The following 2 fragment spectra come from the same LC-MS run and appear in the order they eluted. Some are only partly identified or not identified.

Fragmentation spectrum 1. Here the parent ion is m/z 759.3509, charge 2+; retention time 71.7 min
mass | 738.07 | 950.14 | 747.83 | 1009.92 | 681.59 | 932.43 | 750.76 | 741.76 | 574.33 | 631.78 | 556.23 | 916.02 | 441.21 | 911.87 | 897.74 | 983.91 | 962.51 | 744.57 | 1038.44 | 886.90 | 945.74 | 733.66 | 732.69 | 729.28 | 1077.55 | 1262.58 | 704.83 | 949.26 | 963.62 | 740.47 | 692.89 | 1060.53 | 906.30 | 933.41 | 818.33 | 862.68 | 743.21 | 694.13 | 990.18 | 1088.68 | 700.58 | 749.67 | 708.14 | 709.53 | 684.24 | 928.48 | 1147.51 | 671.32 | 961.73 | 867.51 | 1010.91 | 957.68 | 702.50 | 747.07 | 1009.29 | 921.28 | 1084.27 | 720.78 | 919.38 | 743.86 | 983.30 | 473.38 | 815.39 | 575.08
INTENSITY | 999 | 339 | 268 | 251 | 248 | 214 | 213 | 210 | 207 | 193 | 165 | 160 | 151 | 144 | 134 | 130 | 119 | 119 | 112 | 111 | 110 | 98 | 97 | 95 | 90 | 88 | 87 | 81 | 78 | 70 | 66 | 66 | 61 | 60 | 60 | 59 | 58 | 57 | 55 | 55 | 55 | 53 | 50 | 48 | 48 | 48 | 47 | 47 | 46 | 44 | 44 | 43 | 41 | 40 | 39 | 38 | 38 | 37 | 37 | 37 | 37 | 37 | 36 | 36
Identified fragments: y3 at 441.21; y4 at 556.23; y9 2+ at 574.33; y10 2+ at 631.78; y5 at 671.32; y11 2+ at 681.59; y6 at 818.33; y7 at 932.43; y7 iso1 at 933.41; b8 at 962.51; b8 iso1 at 963.62; b9 at 1077.55; y9 at 1147.51; y10 at 1262.58
First choice: (+43.01)-LVDSKNFDDYMK (85%)
Chemical formula: C66H100N16O23S
Calculated monoisotopic mass: 1516.6868 Da
Protein: Fatty acid-binding protein, heart (Fabp3, P11404)
Protein positions: 11-22

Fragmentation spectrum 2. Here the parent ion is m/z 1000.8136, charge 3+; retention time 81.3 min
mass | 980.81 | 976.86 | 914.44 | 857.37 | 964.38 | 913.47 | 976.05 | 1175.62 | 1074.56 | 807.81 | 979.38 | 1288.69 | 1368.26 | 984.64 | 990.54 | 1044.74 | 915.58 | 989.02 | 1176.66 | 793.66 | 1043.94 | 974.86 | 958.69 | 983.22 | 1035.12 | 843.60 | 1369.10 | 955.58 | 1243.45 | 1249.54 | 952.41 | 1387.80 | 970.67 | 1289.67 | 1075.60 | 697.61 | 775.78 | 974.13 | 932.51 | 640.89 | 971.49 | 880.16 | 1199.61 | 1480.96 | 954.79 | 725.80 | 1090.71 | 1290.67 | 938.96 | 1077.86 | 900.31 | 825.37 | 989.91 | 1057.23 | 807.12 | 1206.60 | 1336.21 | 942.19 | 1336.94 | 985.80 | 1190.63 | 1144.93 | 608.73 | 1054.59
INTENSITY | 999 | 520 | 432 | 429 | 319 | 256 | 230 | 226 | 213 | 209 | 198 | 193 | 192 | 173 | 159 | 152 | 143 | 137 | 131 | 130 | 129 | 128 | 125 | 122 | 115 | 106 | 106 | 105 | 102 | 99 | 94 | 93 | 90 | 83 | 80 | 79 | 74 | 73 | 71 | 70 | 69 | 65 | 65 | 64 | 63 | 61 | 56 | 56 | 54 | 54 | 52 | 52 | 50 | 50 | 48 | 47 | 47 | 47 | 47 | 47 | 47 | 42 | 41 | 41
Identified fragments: b10 2+ at 640.89; b12 2+ at 725.80; b13 2+ at 807.81; b14 2+ at 857.37; b15 2+ at 913.47; y9 at 914.44; y9 iso1 at 915.58; b16 2+ at 964.38; b17-H2O 2+ at 1035.12; b17 2+ at 1043.94; y10 at 1074.56; y10 iso1 at 1075.60; y11 at 1175.62; y11 iso1 at 1176.66; b21 2+ at 1249.54; y12 at 1288.69; y12 iso1 at 1289.67; y23 2+ at 1368.26; y13 at 1387.80
First choice: AGHPFM(+15.99)WNEH(+57.02)LGYVLTC(+57.02)PSNLGTGLR (15%); or AGHPFM(+15.99)WNE(+57.02)HLGYVLTC(+57.02)PSNLGTGLR (10%)
The peaks do not settle the modification site.

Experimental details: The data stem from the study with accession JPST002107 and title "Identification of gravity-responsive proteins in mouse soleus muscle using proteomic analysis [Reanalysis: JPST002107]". The sample under study is from Mus musculus. Soleus muscle proteins, apparently split into soluble and insoluble fractions, tryptic digestion, LC-MS/MS data-dependent acquisition on LTQ Orbitrap Elite; Mascot search against UniProt, 1% FDR; label-free quantification in Progenesis. The proteins underwent trypsin digestion. Recorded on LTQ Orbitrap Elite. The fragment scans are low resolution (about ±0.5 m/z).